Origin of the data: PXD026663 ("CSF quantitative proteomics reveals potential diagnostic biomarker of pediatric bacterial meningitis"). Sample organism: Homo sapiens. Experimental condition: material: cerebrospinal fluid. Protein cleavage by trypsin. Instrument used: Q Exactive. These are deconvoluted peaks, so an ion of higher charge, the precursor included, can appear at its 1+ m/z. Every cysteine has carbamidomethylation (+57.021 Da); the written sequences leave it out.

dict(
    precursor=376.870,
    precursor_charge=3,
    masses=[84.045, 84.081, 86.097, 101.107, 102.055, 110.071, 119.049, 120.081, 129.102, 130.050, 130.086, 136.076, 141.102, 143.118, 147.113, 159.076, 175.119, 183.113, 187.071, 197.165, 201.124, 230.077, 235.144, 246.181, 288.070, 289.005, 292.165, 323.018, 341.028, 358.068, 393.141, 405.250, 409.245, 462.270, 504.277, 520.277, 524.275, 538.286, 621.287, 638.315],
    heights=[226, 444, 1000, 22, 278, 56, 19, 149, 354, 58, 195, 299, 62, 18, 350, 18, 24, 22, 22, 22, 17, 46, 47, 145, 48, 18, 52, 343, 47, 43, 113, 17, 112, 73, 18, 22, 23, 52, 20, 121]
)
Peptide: KYLGEEYVK
P(correct): 0.99
Mods: none
Chemical formula: C53H81N11O16
Monoisotopic mass: 1127.5863 Da
Intensity explained: 73%
Bond coverage: 7 of 8
From protein: Serotransferrin (TF, P02787)
Taxon: Homo sapiens
Precursor neutral mass: 1127.588 Da
Cleavage: one end was not made by the enzyme
Order taken from the database: K1-Y2
Explained peaks:
mz,ion
84.05,Imm-E-18
84.08,Imm-K-17
86.10,Imm-L/I
101.11,a1
102.06,Imm-E
129.10,y1-18
130.09,y1-17
136.08,Imm-Y
147.11,y1
159.08,GE-28 internal
187.07,GE internal
246.18,y2
292.17,b2
405.25,b3
409.25,y3
462.27,b4
520.28,y4-18
538.29,y4